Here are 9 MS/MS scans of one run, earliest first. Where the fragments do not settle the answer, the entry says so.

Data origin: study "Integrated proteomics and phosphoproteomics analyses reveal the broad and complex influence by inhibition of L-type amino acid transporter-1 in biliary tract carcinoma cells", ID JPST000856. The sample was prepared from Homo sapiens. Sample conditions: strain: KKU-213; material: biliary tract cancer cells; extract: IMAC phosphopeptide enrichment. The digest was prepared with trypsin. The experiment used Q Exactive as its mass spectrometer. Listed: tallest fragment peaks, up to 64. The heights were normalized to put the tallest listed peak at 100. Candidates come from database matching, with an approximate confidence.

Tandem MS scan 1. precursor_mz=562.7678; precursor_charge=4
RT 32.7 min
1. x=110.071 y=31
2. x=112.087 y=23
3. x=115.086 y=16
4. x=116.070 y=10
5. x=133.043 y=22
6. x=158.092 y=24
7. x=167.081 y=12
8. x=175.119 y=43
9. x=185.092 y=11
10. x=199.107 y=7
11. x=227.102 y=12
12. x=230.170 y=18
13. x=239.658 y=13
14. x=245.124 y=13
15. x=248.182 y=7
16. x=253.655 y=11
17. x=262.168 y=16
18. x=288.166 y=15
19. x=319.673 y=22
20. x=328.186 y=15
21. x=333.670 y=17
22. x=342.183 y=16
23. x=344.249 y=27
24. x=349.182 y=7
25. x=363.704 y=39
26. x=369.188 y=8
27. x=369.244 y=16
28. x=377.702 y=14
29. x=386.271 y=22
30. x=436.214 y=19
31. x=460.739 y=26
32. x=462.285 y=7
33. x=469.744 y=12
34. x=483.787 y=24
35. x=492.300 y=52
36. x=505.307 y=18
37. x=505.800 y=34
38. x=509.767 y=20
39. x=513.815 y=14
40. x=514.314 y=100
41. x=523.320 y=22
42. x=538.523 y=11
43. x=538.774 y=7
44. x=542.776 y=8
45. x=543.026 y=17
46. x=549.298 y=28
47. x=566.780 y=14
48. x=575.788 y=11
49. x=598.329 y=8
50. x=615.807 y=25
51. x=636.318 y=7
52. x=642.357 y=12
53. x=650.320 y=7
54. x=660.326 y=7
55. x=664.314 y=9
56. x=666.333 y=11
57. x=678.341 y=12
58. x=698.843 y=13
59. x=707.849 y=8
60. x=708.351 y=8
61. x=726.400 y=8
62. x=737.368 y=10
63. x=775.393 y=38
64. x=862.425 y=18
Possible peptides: {"[TMT6plex]-RHC[Carbamidomethyl]APS[Phospho]PDRSPELSSSR": "98%"}
Assigned peaks: 175.119 y1 | 775.393 y7 | 110.071 imm H | 549.298 y5 | 460.739 b6-H3PO4^2 | 615.807 y11^2 | 158.092 y1-NH3 | 112.087 imm R-NH3 | 133.043 imm C(cam) | 386.271 b1 | 509.767 y9^2 | 436.214 y4 | 230.170 intact tag | 862.425 y8 | 333.670 b3-NH3^2 | 262.168 b2^2 | 342.183 b3^2 | 377.702 b4^2 | 566.780 b8-H3PO4^2 | 698.843 y13-H3PO4^2 | 245.124 y2-NH3 | 678.341 y6 | 227.102 internal PE | 167.081 internal SP-H2O | 185.092 internal SP | 666.333 b3-NH3 | 253.655 b2-NH3^2 | 737.368 b4-NH3 | 369.188 b4-NH3^2 | 199.107 internal PE-CO | 349.182 y3 | 650.320 y12-H3PO4^2 | 660.326 y6-H2O

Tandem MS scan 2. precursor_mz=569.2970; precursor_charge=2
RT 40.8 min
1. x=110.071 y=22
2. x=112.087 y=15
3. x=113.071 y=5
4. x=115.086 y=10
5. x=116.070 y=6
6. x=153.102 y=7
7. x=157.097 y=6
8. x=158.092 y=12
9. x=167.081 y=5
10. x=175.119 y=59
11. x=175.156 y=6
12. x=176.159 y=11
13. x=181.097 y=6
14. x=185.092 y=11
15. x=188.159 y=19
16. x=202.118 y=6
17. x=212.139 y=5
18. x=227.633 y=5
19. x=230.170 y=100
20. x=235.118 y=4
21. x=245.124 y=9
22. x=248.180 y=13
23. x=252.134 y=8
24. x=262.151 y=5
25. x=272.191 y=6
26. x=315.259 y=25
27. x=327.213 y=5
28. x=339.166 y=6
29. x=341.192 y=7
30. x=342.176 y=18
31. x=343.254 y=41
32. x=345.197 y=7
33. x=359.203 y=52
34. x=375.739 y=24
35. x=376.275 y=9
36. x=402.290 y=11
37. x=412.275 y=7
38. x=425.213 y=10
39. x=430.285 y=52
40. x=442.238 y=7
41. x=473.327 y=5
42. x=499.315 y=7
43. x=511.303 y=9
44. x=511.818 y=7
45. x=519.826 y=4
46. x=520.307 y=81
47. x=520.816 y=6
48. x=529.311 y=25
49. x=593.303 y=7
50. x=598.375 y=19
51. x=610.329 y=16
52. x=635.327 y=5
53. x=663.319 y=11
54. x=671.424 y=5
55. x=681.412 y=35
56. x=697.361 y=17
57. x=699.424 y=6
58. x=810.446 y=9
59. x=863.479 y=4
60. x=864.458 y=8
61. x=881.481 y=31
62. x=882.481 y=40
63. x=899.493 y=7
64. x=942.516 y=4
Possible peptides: {"[TMT6plex]-LSPAT[Phospho]PSR": "99%"}
Assigned peaks: 230.170 intact tag | 520.307 parent-H3PO4^2 | 175.119 y1 | 430.285 b2 | 359.203 y3 | 343.254 b1 | 681.412 b5-H3PO4 | 315.259 a1 | 598.375 b4 | 342.176 y3-NH3 | 697.361 y7-H3PO4 | 610.329 y6-H3PO4 | 112.087 imm R-NH3 | 158.092 y1-NH3 | 185.092 internal SP | 402.290 a2 | 245.124 y2-NH3 | 341.192 y3-H2O | 442.238 y4-H3PO4 | 412.275 b2-H2O | 157.097 internal SP-CO | 167.081 internal SP-H2O | 262.151 y2

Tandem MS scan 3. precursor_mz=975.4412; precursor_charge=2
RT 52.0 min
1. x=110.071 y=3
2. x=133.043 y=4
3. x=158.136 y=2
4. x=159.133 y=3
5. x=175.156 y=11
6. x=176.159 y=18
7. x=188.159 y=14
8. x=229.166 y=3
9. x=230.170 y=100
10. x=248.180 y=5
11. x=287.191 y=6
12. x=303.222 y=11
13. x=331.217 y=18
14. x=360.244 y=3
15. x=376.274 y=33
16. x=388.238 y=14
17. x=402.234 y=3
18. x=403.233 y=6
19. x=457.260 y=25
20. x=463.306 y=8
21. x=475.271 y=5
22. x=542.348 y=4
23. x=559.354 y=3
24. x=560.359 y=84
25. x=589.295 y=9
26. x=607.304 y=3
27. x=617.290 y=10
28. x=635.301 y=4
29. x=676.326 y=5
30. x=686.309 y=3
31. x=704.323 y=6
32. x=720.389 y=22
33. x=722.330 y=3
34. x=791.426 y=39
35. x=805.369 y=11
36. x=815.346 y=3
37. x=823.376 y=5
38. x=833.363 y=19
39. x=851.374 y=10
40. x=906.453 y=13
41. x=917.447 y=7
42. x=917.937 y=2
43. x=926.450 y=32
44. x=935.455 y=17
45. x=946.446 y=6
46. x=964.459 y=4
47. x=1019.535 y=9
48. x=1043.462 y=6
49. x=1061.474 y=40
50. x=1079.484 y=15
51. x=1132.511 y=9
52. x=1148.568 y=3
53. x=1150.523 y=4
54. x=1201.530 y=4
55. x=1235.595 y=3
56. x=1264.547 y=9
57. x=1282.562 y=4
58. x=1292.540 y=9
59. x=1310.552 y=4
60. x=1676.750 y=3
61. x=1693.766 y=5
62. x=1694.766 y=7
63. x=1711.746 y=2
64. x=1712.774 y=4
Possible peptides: {"[TMT6plex]-TGSC[Carbamidomethyl]S[Phospho]ELDAC[Carbamidomethyl]PSK[TMT6plex]": "98%"}
Assigned peaks: 230.170 intact tag | 560.359 y3 | 1061.474 b8-H3PO4 | 791.426 y5 | 376.274 y1 | 926.450 parent-H3PO4^2 | 457.260 b3-H2O | 720.389 y4 | 833.363 b6-H3PO4 | 331.217 b1 | 388.238 b2 | 906.453 y6 | 303.222 a1 | 617.290 b4-H2O | 1019.535 y7 | 1292.540 b10-H3PO4 | 1132.511 b9-H3PO4 | 463.306 y2 | 946.446 b7-H3PO4 | 704.323 b5-H3PO4 | 475.271 b3 | 635.301 b4 | 542.348 y3-H2O | 133.043 imm C(cam) | 607.304 a4 | 1148.568 y8 | 360.244 a2

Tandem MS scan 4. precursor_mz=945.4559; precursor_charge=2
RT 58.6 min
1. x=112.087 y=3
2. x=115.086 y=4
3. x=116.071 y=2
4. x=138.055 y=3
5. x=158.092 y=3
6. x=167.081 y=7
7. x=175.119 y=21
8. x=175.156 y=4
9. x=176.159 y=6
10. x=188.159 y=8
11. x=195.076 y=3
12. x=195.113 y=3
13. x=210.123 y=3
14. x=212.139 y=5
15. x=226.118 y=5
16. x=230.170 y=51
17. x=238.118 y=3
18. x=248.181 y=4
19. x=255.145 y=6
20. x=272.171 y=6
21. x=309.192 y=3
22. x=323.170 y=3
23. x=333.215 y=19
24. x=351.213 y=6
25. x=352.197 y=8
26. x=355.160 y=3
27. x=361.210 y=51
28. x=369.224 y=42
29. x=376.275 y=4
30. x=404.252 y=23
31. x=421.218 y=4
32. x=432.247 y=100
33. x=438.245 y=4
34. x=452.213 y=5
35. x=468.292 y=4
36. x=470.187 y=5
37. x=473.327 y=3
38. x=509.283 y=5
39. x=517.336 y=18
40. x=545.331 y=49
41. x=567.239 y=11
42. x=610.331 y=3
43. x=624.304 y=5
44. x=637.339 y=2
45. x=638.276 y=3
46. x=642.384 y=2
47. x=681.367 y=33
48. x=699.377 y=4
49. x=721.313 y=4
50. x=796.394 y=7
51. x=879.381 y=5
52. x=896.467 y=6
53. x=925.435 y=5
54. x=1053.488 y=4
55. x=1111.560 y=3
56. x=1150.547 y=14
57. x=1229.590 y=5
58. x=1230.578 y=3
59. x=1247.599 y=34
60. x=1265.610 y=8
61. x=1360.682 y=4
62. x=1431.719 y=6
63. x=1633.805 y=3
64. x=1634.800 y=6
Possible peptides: {"[TMT6plex]-MALPPQEDATAS[Phospho]PPR": "90%", "[TMT6plex]-MALPPQEDAT[Phospho]ASPPR": "10%"}
The fragments leave the site open.
Assigned peaks, assuming the first: 432.247 b2 | 230.170 intact tag | 361.210 b1 | 545.331 b3 | 369.224 y3 | 1247.599 y12-H3PO4 | 681.367 y7-H3PO4 | 404.252 a2 | 175.119 y1 | 333.215 a1 | 517.336 a3 | 1150.547 y11-H3PO4 | 567.239 y10-H2O^2 | 352.197 y3-NH3 | 796.394 y8-H3PO4 | 351.213 y3-H2O | 255.145 y2-NH3 | 1431.719 y14-H3PO4 | 272.171 y2 | 896.467 parent-H3PO4^2 | 624.304 y12-H3PO4^2 | 452.213 internal PPQE | 470.187 internal PQED | 226.118 internal PQ | 925.435 y9-H3PO4 | 509.283 y5-H3PO4 | 1360.682 y13-H3PO4 | 438.245 y4-H3PO4 | 1053.488 y10-H3PO4 | 158.092 y1-NH3 | 355.160 internal PQE | 638.276 internal PPQEDA | 610.331 y6-H3PO4 | 112.087 imm R-NH3 | 1111.560 b8 | 323.170 internal PPQ | 195.113 internal PP | 642.384 b4

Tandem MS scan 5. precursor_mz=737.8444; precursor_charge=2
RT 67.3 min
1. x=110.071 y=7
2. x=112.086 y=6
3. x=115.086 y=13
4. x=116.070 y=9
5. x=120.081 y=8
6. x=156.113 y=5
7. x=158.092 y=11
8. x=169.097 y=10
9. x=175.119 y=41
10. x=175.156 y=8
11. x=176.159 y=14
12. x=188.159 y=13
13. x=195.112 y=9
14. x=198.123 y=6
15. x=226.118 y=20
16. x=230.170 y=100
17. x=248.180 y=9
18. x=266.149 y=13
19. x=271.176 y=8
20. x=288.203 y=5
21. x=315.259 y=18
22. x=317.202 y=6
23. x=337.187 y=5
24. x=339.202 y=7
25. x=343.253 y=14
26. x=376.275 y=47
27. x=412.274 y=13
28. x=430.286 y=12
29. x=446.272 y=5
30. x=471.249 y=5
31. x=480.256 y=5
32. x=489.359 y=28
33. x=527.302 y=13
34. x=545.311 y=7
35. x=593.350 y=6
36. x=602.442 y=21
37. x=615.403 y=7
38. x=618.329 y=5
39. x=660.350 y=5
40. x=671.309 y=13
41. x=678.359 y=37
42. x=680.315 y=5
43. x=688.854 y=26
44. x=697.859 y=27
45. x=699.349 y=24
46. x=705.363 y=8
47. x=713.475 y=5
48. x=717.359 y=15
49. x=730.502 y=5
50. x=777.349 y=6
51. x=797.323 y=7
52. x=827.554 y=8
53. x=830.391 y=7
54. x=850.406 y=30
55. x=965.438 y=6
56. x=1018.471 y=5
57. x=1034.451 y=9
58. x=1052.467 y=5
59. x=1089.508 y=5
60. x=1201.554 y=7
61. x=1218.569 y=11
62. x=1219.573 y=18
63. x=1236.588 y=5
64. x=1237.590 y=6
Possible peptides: {"[TMT6plex]-LS[Phospho]DGDMTSALR": "99%"}
Assigned peaks: 230.170 intact tag | 175.119 y1 | 678.359 y6 | 850.406 y8 | 688.854 parent-H3PO4^2 | 699.349 b5-H3PO4 | 315.259 a1 | 343.253 b1 | 527.302 b3-H3PO4 | 412.274 b2-H3PO4 | 158.092 y1-NH3 | 1034.451 y10-H3PO4 | 271.176 y2-NH3 | 797.323 b5 | 830.391 b6-H3PO4 | 112.086 imm R-NH3 | 965.438 y9 | 1089.508 b9-H3PO4 | 1018.471 b8-H3PO4 | 288.203 y2 | 660.350 y6-H2O | 446.272 y4

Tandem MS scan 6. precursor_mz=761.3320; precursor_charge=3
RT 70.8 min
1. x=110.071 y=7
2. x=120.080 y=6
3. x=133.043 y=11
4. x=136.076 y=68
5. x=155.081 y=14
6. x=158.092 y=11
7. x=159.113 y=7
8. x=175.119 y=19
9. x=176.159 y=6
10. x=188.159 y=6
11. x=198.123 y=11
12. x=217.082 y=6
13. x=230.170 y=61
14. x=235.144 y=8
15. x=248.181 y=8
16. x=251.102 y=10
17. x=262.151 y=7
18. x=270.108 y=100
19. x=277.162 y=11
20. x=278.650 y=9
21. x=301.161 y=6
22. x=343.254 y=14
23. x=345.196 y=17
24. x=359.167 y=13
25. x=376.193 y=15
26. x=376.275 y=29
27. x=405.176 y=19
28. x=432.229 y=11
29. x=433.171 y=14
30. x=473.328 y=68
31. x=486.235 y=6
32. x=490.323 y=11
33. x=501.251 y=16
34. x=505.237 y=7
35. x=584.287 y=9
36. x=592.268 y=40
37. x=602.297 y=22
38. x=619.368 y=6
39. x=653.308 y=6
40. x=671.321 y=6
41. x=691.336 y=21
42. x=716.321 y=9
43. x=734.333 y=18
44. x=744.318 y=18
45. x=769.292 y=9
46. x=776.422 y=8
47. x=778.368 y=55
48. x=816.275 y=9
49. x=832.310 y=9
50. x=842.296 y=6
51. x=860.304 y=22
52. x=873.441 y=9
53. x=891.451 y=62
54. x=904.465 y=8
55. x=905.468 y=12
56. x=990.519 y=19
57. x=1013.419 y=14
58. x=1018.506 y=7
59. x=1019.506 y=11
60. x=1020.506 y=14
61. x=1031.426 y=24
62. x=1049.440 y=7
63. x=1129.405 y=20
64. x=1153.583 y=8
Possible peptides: {"[TMT6plex]-DSS[Phospho]TC[Carbamidomethyl]PGDYVLSVSENSR": "90%", "[TMT6plex]-DSST[Phospho]C[Carbamidomethyl]PGDYVLSVSENSR": "10%"}
The fragments leave the site open.
Assigned peaks, assuming the first: 270.108 internal PGD | 136.076 imm Y | 891.451 y8 | 230.170 intact tag | 778.368 y7 | 592.268 y5 | 1031.426 b8-H3PO4 | 602.297 b4-H3PO4 | 860.304 b5 | 691.336 y6 | 1129.405 b8 | 175.119 y1 | 990.519 y9 | 345.196 b1 | 501.251 b3-H3PO4 | 376.193 y3 | 433.171 internal PGDY | 155.081 internal PG | 359.167 y3-NH3 | 432.229 b2 | 158.092 y1-NH3 | 133.043 imm C(cam) | 873.441 y8-H2O | 832.310 a5 | 1153.583 y10 | 262.151 y2 | 505.237 y4 | 217.082 internal SE | 842.296 b5-H2O

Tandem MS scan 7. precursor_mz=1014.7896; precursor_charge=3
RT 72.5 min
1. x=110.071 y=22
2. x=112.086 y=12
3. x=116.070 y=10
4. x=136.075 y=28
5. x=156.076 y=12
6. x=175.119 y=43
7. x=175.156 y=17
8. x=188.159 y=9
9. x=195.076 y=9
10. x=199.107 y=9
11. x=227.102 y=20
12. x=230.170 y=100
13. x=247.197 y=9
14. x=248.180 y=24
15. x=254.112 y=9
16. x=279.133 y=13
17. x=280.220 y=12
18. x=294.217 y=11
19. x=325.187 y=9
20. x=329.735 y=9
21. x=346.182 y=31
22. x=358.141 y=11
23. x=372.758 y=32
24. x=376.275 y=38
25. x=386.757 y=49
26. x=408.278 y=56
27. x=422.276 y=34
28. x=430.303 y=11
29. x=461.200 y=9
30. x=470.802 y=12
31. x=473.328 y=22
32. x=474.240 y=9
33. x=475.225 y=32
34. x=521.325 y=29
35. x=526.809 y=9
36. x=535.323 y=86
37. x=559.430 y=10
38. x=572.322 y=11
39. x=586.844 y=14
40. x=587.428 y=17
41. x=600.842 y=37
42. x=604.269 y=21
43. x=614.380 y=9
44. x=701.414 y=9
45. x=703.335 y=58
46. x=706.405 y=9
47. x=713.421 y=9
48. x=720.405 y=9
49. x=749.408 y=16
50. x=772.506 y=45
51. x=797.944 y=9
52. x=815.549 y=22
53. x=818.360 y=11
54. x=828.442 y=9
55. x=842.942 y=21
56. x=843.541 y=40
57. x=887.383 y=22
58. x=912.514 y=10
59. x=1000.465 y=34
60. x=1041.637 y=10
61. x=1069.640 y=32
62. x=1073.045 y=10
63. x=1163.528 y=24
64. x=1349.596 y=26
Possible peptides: {"[TMT6plex]-K[TMT6plex]ANAPEMLS[Phospho]DGEYIS[Phospho]DVEEGNR": "99%"}
Assigned peaks: 230.170 intact tag | 535.323 b6^2 | 703.335 y6 | 386.757 b3^2 | 772.506 b3 | 175.119 y1 | 843.541 b4 | 600.842 b7^2 | 1000.465 y9-H3PO4 | 422.276 b4^2 | 1069.640 b6 | 475.225 y4 | 346.182 y3 | 136.075 imm Y | 1349.596 y12-H3PO4 | 1163.528 y10-H3PO4 | 887.383 y8-H3PO4 | 815.549 a4 | 604.269 y5 | 227.102 internal PE | 587.428 b1 | 749.408 b10-H3PO4^2 | 112.086 imm R-NH3 | 470.802 b5^2 | 294.217 b1^2 | 358.141 internal PEM | 818.360 y7 | 1041.637 a6 | 559.430 a1 | 199.107 internal PE-CO | 526.809 b6-NH3^2 | 329.735 b2^2

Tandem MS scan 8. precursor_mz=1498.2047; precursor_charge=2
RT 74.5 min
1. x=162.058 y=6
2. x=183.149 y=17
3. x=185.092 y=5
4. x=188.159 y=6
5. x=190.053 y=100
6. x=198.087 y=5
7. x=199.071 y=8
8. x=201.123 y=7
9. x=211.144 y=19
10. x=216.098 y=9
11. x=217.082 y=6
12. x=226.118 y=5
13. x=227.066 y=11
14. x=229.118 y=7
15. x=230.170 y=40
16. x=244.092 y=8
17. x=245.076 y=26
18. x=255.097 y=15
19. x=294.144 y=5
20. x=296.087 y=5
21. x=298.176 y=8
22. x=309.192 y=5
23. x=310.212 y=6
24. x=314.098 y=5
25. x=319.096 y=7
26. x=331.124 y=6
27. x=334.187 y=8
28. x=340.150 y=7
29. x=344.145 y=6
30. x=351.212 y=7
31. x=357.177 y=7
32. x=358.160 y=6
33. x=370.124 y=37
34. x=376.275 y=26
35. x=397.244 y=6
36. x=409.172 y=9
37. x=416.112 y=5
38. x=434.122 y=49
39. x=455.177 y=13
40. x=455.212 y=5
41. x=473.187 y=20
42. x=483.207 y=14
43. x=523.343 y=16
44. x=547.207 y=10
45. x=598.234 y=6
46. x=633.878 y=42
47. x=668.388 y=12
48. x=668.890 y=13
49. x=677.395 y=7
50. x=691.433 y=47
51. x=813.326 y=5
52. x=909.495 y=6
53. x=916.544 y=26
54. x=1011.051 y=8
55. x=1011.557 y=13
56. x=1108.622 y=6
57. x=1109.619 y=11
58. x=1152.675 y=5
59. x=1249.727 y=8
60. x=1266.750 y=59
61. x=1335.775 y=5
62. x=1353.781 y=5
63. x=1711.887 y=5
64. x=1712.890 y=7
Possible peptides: {"[Acetyl]-M[Oxidation]EDLDQSPLVSSSDS[Phospho]PPRPQPAFK[TMT6plex]": "75%", "[Acetyl]-M[Oxidation]EDLDQSPLVSSS[Phospho]DSPPRPQPAFK[TMT6plex]": "10%", "[Acetyl]-M[Oxidation]EDLDQSPLVSS[Phospho]SDSPPRPQPAFK[TMT6plex]": "5%"}
The fragments leave the site open.
Assigned peaks, assuming the first: 190.053 b1 | 1266.750 y9 | 434.122 b3 | 691.433 y4 | 230.170 intact tag | 370.124 b3-CH4SO | 916.544 y6 | 376.275 y1 | 245.076 internal ED | 473.187 internal EDLD | 211.144 internal PL | 183.149 internal PL-CO | 523.343 y2 | 255.097 b2-CH4SO | 483.207 b4-CH4SO | 1011.557 y17-H3PO4^2 isotope | 227.066 internal ED-H2O | 547.207 b4 | 216.098 internal QS | 244.092 internal DQ | 1011.051 y17-H3PO4^2 | 1249.727 y9-NH3 | 298.176 internal SPL | 351.212 internal PPR | 229.118 internal DL | 1712.890 y14-H3PO4 isotope | 201.123 internal DL-CO | 340.150 internal EDL-H2O | 319.096 b2 | 357.177 internal LDQ | 598.234 b5-CH4SO | 358.160 internal EDL | 162.058 a1 | 310.212 internal PLV | 344.145 internal DLD | 217.082 internal ED-CO | 397.244 internal SPLV | 331.124 internal DQS | 1152.675 y8-NH3 | 226.118 internal PQ | 198.087 internal QS-H2O | 813.326 b7-CH4SO | 1711.887 y14-H3PO4 | 1335.775 y10-H3PO4 | 416.112 b3-H2O | 185.092 internal SP

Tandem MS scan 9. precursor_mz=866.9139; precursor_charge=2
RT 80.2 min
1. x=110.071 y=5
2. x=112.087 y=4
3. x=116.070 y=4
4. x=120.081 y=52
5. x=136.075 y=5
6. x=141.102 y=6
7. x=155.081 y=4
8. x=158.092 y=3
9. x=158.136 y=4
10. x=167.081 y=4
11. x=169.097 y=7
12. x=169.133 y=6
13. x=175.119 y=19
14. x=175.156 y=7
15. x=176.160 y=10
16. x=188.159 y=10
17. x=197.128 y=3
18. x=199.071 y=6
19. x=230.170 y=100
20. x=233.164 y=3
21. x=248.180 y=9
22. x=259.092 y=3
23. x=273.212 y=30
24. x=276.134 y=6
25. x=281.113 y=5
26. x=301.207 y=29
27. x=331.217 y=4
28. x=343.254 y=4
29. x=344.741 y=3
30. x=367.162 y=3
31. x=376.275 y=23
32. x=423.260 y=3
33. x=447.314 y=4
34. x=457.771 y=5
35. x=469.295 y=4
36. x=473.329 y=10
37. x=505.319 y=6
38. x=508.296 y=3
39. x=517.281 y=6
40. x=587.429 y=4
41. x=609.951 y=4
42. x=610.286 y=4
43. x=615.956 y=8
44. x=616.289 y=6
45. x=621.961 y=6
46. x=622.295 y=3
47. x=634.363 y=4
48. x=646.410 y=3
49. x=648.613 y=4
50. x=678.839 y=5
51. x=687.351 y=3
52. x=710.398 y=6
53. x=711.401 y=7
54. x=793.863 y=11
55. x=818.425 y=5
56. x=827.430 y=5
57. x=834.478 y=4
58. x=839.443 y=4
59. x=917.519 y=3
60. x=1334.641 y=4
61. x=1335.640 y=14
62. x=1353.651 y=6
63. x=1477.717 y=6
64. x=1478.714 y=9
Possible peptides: {"[TMT6plex]-APAS[Phospho]EEEFQFLR": "90%"}
Assigned peaks: 230.170 intact tag | 120.081 imm F | 273.212 a1 | 301.207 b1 | 175.119 y1 | 710.398 y5 | 1334.641 y11-H3PO4 | 839.443 y6 | 112.087 imm R-NH3 | 469.295 b3 | 158.092 y1-NH3